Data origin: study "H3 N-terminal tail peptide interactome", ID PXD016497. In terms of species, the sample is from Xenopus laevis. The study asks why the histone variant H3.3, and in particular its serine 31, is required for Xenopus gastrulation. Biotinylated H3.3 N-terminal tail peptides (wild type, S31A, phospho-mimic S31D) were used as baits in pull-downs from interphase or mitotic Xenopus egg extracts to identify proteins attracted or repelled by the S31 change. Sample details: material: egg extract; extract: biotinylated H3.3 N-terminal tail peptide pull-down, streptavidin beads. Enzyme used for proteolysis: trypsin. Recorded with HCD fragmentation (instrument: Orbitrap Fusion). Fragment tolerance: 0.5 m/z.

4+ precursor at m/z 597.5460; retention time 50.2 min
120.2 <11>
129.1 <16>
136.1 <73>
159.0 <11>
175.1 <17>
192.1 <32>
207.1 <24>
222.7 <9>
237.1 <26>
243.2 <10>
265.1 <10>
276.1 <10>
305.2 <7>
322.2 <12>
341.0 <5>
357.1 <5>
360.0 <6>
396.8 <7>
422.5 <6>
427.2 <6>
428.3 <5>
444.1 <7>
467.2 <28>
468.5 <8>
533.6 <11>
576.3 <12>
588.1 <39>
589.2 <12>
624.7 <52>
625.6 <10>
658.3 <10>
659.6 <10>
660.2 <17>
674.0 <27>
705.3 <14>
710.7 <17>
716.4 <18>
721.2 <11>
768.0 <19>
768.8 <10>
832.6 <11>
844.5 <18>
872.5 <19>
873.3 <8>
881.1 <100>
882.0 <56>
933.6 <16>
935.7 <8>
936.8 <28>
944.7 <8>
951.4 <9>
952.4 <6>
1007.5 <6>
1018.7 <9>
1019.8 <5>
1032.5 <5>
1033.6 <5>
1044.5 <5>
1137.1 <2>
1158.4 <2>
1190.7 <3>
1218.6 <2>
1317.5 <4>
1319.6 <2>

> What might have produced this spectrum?
YTSFQPETDKEQFLNDLRR
Estimated confidence: 0.99
Also possible: none

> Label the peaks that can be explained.
175.1: y1
444.1: y3
222.7: y3++
933.6: y7
467.2: y7++
1190.7: y9
660.2: y10++
768.0: y12++
832.6: y13++
881.1: y14++
588.1: y14+++
1018.7: y16++
265.1: b2
1044.5: y8-NH3
237.1: a2
120.2: immonium F
136.1: immonium Y